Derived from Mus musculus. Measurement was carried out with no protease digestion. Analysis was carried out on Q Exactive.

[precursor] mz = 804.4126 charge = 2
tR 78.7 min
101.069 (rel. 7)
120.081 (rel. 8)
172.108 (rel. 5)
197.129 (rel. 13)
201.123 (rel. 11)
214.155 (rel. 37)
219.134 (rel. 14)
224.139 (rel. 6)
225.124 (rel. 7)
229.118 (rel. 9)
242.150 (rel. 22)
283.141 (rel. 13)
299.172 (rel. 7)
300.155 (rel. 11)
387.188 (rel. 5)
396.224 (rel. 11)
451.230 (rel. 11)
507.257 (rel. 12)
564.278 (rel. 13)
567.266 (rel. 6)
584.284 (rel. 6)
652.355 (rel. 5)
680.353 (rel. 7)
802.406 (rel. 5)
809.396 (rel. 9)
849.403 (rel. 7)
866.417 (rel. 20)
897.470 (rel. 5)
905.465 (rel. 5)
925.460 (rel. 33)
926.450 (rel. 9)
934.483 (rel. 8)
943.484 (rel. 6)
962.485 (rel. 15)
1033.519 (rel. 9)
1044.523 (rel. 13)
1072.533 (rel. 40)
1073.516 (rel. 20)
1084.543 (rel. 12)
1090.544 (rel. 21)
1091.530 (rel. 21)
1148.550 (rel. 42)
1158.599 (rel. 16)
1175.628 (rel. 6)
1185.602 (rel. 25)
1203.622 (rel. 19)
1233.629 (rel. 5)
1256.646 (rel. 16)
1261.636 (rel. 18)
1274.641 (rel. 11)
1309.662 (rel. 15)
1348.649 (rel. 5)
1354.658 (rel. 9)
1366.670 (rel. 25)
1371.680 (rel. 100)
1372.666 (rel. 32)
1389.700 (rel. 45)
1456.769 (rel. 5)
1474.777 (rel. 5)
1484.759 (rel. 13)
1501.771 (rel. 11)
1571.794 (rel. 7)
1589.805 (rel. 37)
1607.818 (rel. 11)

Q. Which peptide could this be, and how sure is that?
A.
  QLGPQGPQHFIADLS	very strong, 99%

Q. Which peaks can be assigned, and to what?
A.
| m/z | ion |
|---|---|
| 219.134 | y2 |
| 802.406 | y7 |
| 1084.543 | y10 |
| 1309.662 | y12 |
| 1366.670 | y13 |
| 242.150 | b2 |
| 299.172 | b3 |
| 396.224 | b4 |
| 943.484 | b9 |
| 1090.544 | b10 |
| 1203.622 | b11 |
| 1274.641 | b12 |
| 1389.700 | b13 |
| 201.123 | y2-H2O |
| 387.188 | y4-H2O |
| 1348.649 | y13-H2O |
| 224.139 | b2-H2O |
| 225.124 | b2-NH3 |
| 507.257 | b5-NH3 |
| 564.278 | b6-NH3 |
| 925.460 | b9-H2O |
| 926.450 | b9-NH3 |
| 1072.533 | b10-H2O |
| 1073.516 | b10-NH3 |
| 1185.602 | b11-H2O |
| 1256.646 | b12-H2O |
| 1371.680 | b13-H2O |
| 1372.666 | b13-NH3 |
| 1484.759 | b14-H2O |
| 101.069 | a1 |
| 214.155 | a2 |
| 1175.628 | a11 |
| 1607.818 | precursor |
| 229.118 | internal DL |
| 283.141 | internal GPQ |
| 300.155 | internal IAD |
| 120.081 | imm F |

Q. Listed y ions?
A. y2, y7, y10, y12 and y13.